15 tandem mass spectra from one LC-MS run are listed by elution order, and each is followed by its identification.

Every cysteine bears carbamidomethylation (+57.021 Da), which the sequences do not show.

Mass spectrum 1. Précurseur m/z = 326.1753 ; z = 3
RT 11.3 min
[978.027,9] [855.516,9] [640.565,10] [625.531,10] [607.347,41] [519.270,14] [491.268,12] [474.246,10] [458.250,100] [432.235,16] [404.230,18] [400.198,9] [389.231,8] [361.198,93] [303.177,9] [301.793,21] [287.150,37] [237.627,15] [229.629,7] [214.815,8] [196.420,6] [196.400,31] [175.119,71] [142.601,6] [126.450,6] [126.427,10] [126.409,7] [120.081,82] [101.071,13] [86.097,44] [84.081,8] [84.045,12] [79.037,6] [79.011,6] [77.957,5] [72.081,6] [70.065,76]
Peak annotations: 175.119 y1 | 361.198 y2 | 458.250 y3 | 229.629 y3++ | 432.235 b3 | 519.270 b4 | 287.150 b2-NH3 | 70.065 Imm-P | 84.045 Imm-Q-NH3 | 101.071 Imm-Q | 120.081 Imm-F
Sequence: FRQSPWR [fairly confident, 95%]
Modified residues: none
Calculated monoisotopic mass: 975.5039 Da
Backbone bonds with an ion: 4 of 6
Protein's organism: Sordaria macrospora

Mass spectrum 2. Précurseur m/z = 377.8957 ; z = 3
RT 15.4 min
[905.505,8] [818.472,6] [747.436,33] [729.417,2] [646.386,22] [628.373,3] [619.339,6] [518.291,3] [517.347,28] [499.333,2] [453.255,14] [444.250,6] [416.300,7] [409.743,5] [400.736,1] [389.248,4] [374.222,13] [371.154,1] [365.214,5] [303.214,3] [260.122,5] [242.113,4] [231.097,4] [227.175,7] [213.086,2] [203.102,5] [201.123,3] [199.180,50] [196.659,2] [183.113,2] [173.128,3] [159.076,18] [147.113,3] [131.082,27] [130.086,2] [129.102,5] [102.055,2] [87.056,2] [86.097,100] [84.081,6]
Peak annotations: 147.113 y1 | 303.214 y2 | 416.300 y3 | 517.347 y4 | 646.386 y5 | 747.436 y6 | 374.222 y6++ | 818.472 y7 | 409.743 y7++ | 905.505 y8 | 453.255 y8++ | 227.175 b2 | 129.102 y1-H2O | 130.086 y1-NH3 | 499.333 y4-H2O | 628.373 y5-H2O | 365.214 y6-H2O++ | 400.736 y7-H2O++ | 444.250 y8-H2O++ | 199.180 a2 | 131.082 internal-SA-CO | 159.076 internal-SA | 173.128 internal-IS-CO | 183.113 internal-IS-H2O | 201.123 internal-IS | 203.102 internal-TE-CO | 213.086 internal-TE-H2O | 231.097 internal-TE | 242.113 internal-SAT-H2O | 260.122 internal-SAT | 84.081 Imm-K-NH3 | 86.097 Imm-L/I | 102.055 Imm-E
Sequence: LISATETIRK [confident, 99%]
Modified residues: none
Calculated monoisotopic mass: 1130.6659 Da
Backbone bonds with an ion: 8 of 9
Protein's organism: Sordaria macrospora

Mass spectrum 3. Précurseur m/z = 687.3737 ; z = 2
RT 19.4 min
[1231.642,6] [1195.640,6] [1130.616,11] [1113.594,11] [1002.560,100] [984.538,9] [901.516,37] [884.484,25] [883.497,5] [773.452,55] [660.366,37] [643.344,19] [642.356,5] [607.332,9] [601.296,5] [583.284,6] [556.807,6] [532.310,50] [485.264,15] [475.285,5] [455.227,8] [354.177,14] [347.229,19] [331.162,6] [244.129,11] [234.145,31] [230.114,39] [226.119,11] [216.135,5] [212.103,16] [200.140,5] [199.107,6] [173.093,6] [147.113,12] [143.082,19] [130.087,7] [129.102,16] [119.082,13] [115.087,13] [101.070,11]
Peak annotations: 147.113 y1 | 234.145 y2 | 347.229 y3 | 475.285 y4 | 532.310 y5 | 660.366 y6 | 773.452 y7 | 901.516 y8 | 1002.560 y9 | 1130.616 y10 | 143.082 b2 | 244.129 b3 | 601.296 b6 | 129.102 y1-H2O | 130.087 y1-NH3 | 642.356 y6-H2O | 643.344 y6-NH3 | 883.497 y8-H2O | 884.484 y8-NH3 | 1113.594 y10-NH3 | 556.807 y10-H2O++ | 607.332 y11-H2O++ | 226.119 b3-H2O | 354.177 b4-H2O | 455.227 b5-H2O | 583.284 b6-H2O | 115.087 a2 | 216.135 a3 | 173.093 internal-AT | 212.103 internal-TQ-H2O | 230.114 internal-TQ | 331.162 internal-TQT | 101.070 Imm-Q
Sequence: AATQTQLQGQLSK [confident, 99%]
Modified residues: none
Calculated monoisotopic mass: 1372.7310 Da
Backbone bonds with an ion: 11 of 12
Protein's organism: Sordaria macrospora

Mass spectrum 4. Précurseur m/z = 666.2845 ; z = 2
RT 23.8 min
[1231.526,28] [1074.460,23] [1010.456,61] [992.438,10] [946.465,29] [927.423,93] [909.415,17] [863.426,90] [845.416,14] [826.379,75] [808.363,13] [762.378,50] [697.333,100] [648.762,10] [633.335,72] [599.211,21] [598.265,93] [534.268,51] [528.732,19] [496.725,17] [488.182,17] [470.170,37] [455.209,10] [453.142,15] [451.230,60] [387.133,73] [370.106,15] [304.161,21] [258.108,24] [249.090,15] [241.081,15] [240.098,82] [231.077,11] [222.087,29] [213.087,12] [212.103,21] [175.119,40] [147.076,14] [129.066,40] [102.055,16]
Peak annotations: 175.119 y1 | 304.161 y2 | 451.230 y3 | 598.265 y4 | 697.333 y5 | 826.379 y6 | 927.423 y7 | 1074.460 y8 | 258.108 b2 | 534.268 y4-CH4SO | 633.335 y5-CH4SO | 762.378 y6-CH4SO | 808.363 y6-H2O | 863.426 y7-CH4SO | 909.415 y7-H2O | 455.209 y7-H2O++ | 1010.456 y8-CH4SO | 528.732 y8-H2O++ | 240.098 b2-H2O | 241.081 b2-NH3 | 387.133 b3-H2O | 488.182 b4-H2O | 102.055 a1 | 249.090 internal-M[Oxidation]T
Sequence: EQM[Oxidation]TEVM[Oxidation]FER [confident, 99%]
Modified residues: oxidation on M3 and oxidation on M7
Calculated monoisotopic mass: 1330.5533 Da
Backbone bonds with an ion: 8 of 9
Protein's organism: Sordaria macrospora

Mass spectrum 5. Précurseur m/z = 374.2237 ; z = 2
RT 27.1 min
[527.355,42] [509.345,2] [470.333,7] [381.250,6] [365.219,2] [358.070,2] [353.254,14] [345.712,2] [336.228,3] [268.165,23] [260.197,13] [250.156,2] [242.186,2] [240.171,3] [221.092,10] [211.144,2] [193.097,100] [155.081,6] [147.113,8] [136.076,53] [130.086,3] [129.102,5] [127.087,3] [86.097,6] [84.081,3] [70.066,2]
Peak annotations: 147.113 y1 | 260.197 y2 | 470.333 y4 | 527.355 y5 | 345.712 y6++ | 221.092 b2 | 129.102 y1-H2O | 130.086 y1-NH3 | 242.186 y2-H2O | 193.097 a2 | 365.219 precursor-H2O++ | 127.087 internal-GP-CO | 155.081 internal-GP | 211.144 internal-PL | 268.165 internal-GPL | 381.250 internal-GPLI | 70.066 Imm-P | 84.081 Imm-K-NH3 | 86.097 Imm-L/I | 136.076 Imm-Y
Sequence: GYGPLIK [confident, 99%]
Modified residues: none
Calculated monoisotopic mass: 746.4327 Da
Backbone bonds with an ion: 5 of 6
Protein's organism: Sordaria macrospora

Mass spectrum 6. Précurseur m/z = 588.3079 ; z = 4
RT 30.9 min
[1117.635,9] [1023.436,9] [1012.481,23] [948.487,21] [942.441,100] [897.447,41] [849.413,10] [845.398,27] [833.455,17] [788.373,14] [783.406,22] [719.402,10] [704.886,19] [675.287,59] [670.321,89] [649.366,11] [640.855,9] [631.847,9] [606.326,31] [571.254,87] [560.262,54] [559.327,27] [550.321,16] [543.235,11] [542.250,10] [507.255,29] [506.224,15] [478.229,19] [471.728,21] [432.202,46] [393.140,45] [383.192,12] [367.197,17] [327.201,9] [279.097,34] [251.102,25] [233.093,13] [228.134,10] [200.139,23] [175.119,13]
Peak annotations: 175.119 y1 | 432.202 y3 | 560.262 y4 | 675.287 y5 | 788.373 y6 | 845.398 y7 | 942.441 y8 | 471.728 y8++ | 1117.635 b11 | 559.327 b11++ | 640.855 b12++ | 704.886 b13++ | 542.250 y4-H2O | 543.235 y4-NH3 | 550.321 b11-H2O++ | 631.847 b12-H2O++ | 383.192 internal-PGID
Sequence: KLAAPRPNPATYQPGIDQPCR [fairly confident, 90%]
Modified residues: only the fixed ones
Calculated monoisotopic mass: 2349.2012 Da
Backbone bonds with an ion: 9 of 20
Protein's organism: Sordaria macrospora
Looks chimeric with: YDNLVGM[Oxidation]YGK/2 at m/z 588.27, with 279.097 b2 | 367.197 y3 | 393.140 b3 | 506.224 b4 | 571.254 y5 | 670.321 y6 | 783.406 y7 | 897.447 y8 | 1012.481 y9

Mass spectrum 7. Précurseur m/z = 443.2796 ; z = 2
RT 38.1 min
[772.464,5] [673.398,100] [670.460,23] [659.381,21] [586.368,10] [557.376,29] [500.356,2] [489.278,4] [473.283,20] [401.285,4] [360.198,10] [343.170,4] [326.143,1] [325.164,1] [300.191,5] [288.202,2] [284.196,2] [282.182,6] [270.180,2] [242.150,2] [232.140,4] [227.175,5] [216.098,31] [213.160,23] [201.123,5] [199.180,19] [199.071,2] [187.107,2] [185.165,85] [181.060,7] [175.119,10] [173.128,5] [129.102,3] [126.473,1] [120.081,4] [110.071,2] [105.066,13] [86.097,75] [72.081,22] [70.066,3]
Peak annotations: 175.119 y1 | 232.140 y2 | 360.198 y3 | 473.283 y4 | 586.368 y5 | 673.398 y6 | 772.464 y7 | 213.160 b2 | 300.191 b3 | 343.170 y3-NH3 | 282.182 b3-H2O | 185.165 a2 | 173.128 internal-SL-CO | 187.107 internal-VS | 199.180 internal-LI-CO | 201.123 internal-SL | 227.175 internal-LI | 242.150 internal-IQ | 72.081 Imm-V | 86.097 Imm-L/I
Sequence: LVSLIQGR [confident, 99%]
Modified residues: none
Calculated monoisotopic mass: 884.5444 Da
Backbone bonds with an ion: 7 of 7
Protein's organism: Sordaria macrospora

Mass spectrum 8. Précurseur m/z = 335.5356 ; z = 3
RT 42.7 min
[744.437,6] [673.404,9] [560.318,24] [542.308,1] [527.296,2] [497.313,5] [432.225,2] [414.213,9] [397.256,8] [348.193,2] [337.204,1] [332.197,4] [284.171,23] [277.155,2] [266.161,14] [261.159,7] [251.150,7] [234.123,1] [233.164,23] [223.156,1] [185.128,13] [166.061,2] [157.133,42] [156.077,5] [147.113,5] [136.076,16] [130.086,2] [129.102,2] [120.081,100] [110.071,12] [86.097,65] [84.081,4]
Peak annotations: 147.113 y1 | 284.171 y2 | 397.256 y3 | 560.318 y4 | 673.404 y5 | 337.204 y5++ | 744.437 y6 | 261.159 b2 | 332.197 b3 | 129.102 y1-H2O | 130.086 y1-NH3 | 266.161 y2-H2O | 542.308 y4-H2O | 233.164 a2 | 157.133 internal-LA-CO | 185.128 internal-LA | 223.156 internal-IH-CO | 251.150 internal-IH | 277.155 internal-LY | 348.193 internal-ALY | 414.213 internal-YIH | 527.296 internal-LYIH | 84.081 Imm-K-NH3 | 86.097 Imm-L/I | 110.071 Imm-H | 120.081 Imm-F | 136.076 Imm-Y
Sequence: FLALYIHK [confident, 99%]
Modified residues: none
Calculated monoisotopic mass: 1003.5855 Da
Backbone bonds with an ion: 6 of 7
Protein's organism: Sordaria macrospora

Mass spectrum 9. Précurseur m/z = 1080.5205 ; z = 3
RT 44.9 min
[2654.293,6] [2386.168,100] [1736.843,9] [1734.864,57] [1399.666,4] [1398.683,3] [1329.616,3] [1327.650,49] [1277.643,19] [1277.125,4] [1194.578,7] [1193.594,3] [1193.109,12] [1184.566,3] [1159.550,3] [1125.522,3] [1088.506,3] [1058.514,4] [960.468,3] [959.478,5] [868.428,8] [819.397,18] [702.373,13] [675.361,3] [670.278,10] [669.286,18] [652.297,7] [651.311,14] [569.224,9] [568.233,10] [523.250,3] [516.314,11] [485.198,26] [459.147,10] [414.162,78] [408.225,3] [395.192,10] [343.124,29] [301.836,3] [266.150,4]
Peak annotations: 516.314 y5 | 702.373 y7 | 959.478 y10 | 1088.506 y11 | 1159.550 y12 | 1327.650 y14 | 1398.683 y15 | 819.397 y18++ | 1734.864 y19 | 1277.125 y27++ | 2654.293 y28 | 343.124 b3 | 414.162 b4 | 485.198 b5 | 1184.566 y25-NH3++ | 568.233 b6-H2O | 569.224 b6-NH3 | 669.286 b7-H2O | 670.278 b7-NH3 | 266.150 internal-PAP | 395.192 internal-PPAE | 408.225 internal-PPAAA | 523.250 internal-PPAEQ | 651.311 internal-PPAEQQ
Sequence: [Acetyl]-ADNAATTPAPPAEQQPPAAAPAAEGAEGEGPSKK [fairly confident, 90%]
Modified residues: acetylation on the N-terminus
Calculated monoisotopic mass: 3238.5378 Da
Backbone bonds with an ion: 14 of 33
Protein's organism: Sordaria macrospora

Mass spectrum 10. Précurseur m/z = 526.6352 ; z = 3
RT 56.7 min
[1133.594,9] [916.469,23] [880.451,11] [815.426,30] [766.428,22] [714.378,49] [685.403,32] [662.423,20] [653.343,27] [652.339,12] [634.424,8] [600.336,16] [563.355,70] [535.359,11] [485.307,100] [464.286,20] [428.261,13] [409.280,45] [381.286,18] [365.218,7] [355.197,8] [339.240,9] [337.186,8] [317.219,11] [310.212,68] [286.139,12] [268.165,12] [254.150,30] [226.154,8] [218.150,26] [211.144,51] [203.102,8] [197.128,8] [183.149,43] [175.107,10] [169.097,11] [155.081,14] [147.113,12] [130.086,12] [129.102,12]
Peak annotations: 147.113 y1 | 218.150 y2 | 317.219 y3 | 485.307 y5 | 600.336 y6 | 714.378 y7 | 815.426 y8 | 916.469 y9 | 211.144 b2 | 310.212 b3 | 409.280 b4 | 563.355 b6 | 662.423 b7 | 129.102 y1-H2O | 130.086 y1-NH3 | 183.149 a2 | 381.286 a4 | 535.359 a6 | 634.424 a7 | 155.081 internal-PG | 169.097 internal-PA | 175.107 internal-TT-CO | 197.128 internal-VP | 203.102 internal-TT | 254.150 internal-VPG | 268.165 internal-PAV | 355.197 internal-PGVT
Sequence: PLVVPGVTTNDPAVAK [confident, 99%]
Modified residues: none
Calculated monoisotopic mass: 1576.8825 Da
Backbone bonds with an ion: 12 of 15
Protein's organism: Sordaria macrospora

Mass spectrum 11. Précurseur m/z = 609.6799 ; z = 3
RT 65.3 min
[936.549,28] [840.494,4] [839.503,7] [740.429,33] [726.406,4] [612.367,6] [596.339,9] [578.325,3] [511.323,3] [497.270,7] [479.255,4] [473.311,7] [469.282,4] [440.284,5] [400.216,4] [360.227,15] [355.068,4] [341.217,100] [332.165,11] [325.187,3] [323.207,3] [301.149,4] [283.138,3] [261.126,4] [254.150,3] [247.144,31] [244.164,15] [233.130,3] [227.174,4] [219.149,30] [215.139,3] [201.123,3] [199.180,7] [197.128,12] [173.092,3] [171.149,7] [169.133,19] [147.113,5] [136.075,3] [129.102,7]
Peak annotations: 147.113 y1 | 244.164 y2 | 341.217 y3 | 440.284 y4 | 511.323 y5 | 612.367 y6 | 740.429 y8 | 839.503 y9 | 936.549 y10 | 247.144 b2 | 360.227 b3 | 473.311 b4 | 129.102 y1-H2O | 323.207 y3-H2O | 219.149 a2 | 169.133 internal-PV-CO | 173.092 internal-AT | 197.128 internal-PV | 199.180 internal-II-CO | 201.123 internal-IS | 227.174 internal-II | 254.150 internal-PVG | 301.149 internal-GATA | 325.187 internal-PVGA | 497.270 internal-PVGATA
Sequence: FVIISTTEPVGATAVPPK [confident, 99%]
Modified residues: none
Calculated monoisotopic mass: 1826.0190 Da
Backbone bonds with an ion: 12 of 17
Protein's organism: Sordaria macrospora

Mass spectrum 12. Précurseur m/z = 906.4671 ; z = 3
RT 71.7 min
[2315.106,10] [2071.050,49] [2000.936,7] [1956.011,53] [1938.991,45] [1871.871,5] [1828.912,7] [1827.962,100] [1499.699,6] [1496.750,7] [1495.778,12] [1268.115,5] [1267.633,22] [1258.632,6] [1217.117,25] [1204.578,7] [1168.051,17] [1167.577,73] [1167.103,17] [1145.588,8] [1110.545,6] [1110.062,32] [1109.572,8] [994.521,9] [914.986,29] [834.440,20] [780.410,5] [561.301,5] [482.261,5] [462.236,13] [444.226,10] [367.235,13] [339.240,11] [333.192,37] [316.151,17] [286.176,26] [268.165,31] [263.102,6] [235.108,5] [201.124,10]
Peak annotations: 333.192 y2 | 462.236 y3 | 561.301 y4 | 834.440 y7 | 1145.588 y10 | 1827.962 y17 | 1956.011 y18 | 2071.050 y19 | 1109.572 y20++ | 286.176 b3 | 444.226 y3-H2O | 1938.991 y18-NH3 | 2315.106 y21-H2O | 1258.632 y23-NH3++ | 268.165 b3-H2O | 367.235 b4-H2O | 482.261 b5-H2O | 201.124 internal-TV | 235.108 internal-DF-CO | 263.102 internal-DF | 316.151 internal-TVD
Sequence: ALTVDFDQPTASGRLPVDTTAVEWK [fairly confident, 90%]
Modified residues: none
Calculated monoisotopic mass: 2716.3708 Da
Backbone bonds with an ion: 10 of 24
Protein's organism: Sordaria macrospora

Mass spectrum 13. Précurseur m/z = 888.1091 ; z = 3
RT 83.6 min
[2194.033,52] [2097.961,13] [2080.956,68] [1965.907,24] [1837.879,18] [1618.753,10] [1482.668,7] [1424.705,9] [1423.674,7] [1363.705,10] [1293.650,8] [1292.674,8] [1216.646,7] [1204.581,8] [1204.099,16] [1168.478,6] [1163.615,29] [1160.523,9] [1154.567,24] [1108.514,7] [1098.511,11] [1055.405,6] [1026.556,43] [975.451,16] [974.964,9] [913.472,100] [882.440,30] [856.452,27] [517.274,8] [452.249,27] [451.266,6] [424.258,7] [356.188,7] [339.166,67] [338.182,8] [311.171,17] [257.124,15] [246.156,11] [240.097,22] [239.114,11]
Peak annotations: 246.156 y2 | 517.274 y5 | 856.452 y8 | 913.472 y9 | 1026.556 y10 | 1163.615 y11 | 1292.674 y12 | 1837.879 y17 | 1965.907 y18 | 2080.956 y19 | 2194.033 y20 | 257.124 b2 | 356.188 b3 | 974.964 y18-NH3++ | 239.114 b2-H2O | 240.097 b2-NH3 | 338.182 b3-H2O | 339.166 b3-NH3 | 451.266 b4-H2O | 452.249 b4-NH3 | 1108.514 b10-H2O | 1482.668 b13-NH3 | 1618.753 b14-H2O | 882.440 precursor-NH3+++
Sequence: QQVLLDQGEDIMEHLGPELAAEAR [confident, 99%]
Modified residues: none
Calculated monoisotopic mass: 2661.3068 Da
Backbone bonds with an ion: 13 of 23
Protein's organism: Sordaria macrospora

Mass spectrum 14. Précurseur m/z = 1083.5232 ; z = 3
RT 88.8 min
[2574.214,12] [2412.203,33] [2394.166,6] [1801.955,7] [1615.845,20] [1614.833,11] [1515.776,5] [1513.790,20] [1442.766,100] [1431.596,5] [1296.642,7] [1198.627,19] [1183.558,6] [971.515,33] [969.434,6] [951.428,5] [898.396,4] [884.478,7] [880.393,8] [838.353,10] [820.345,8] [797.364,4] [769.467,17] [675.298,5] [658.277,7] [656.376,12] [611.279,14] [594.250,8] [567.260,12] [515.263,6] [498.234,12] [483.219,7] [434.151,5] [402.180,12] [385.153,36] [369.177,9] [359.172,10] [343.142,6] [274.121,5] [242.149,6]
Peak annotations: 656.376 y6 | 769.467 y7 | 884.478 y8 | 971.515 y9 | 1198.627 y11 | 1442.766 y13 | 1513.790 y14 | 1614.833 y15 | 2574.214 y23 | 242.149 b2 | 402.180 b3 | 515.263 b4 | 675.298 b5 | 838.353 b6 | 2394.166 y22-NH3 | 385.153 b3-NH3 | 498.234 b4-NH3 | 658.277 b5-NH3 | 820.345 b6-H2O | 1431.596 b12-NH3 | 274.121 internal-LC | 359.172 internal-WTA | 369.177 internal-PGVD | 434.151 internal-CLC | 483.219 internal-PGVDN | 611.279 internal-PGVDNQ | 1615.845 y15 M+1
Sequence: QLCLCYPGVDNQWTAPFNISDLGTTHIK [fairly confident, 90%]
Modified residues: only the fixed ones
Calculated monoisotopic mass: 3247.5431 Da
Backbone bonds with an ion: 13 of 27
Protein's organism: Sordaria macrospora

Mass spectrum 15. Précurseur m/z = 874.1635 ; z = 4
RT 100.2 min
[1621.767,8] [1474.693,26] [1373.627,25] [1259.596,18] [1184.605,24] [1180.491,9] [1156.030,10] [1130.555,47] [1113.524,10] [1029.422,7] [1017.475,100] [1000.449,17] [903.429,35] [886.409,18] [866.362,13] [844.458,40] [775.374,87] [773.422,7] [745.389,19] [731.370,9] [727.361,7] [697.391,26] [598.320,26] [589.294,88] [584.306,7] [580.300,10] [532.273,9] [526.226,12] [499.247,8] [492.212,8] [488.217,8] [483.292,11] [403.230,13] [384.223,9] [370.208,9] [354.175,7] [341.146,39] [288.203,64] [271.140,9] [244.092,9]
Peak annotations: 288.203 y2 | 403.230 y3 | 532.273 y4 | 589.294 y5 | 775.374 y6 | 903.429 y7 | 1017.475 y8 | 1130.555 y9 | 1259.596 y10 | 1474.693 y12 | 1621.767 y13 | 370.208 b5 | 483.292 b6 | 598.320 b7 | 697.391 b8 | 844.458 b9 | 1184.605 b12 | 886.409 y7-NH3 | 1000.449 y8-NH3 | 1113.524 y9-NH3 | 244.092 internal-NE | 271.140 internal-AGAA | 341.146 internal-PNE | 354.175 internal-PAAN | 488.217 internal-FPNE | 492.212 internal-FTNE | 526.226 internal-YFTN
Sequence: VAGAALDVFPNEPAANGDYFTNELNQWGEDLR [confident, 99%]
Modified residues: none
Calculated monoisotopic mass: 3492.6222 Da
Backbone bonds with an ion: 17 of 31
Protein's organism: Sordaria macrospora

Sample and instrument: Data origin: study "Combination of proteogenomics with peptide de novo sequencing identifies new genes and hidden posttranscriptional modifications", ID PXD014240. The sample was sourced from Sordaria macrospora. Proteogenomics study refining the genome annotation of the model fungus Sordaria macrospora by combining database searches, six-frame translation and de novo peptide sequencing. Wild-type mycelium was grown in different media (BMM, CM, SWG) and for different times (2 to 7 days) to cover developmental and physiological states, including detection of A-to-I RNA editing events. Conditions of this sample: strain: R19027 (wild type); genotype: wild type; genome: PRJNA391581; material: mycelium; time: 7 days; medium: BMM liquid medium; method: trypsin digestion, pH 8. Protein digestion was performed with trypsin.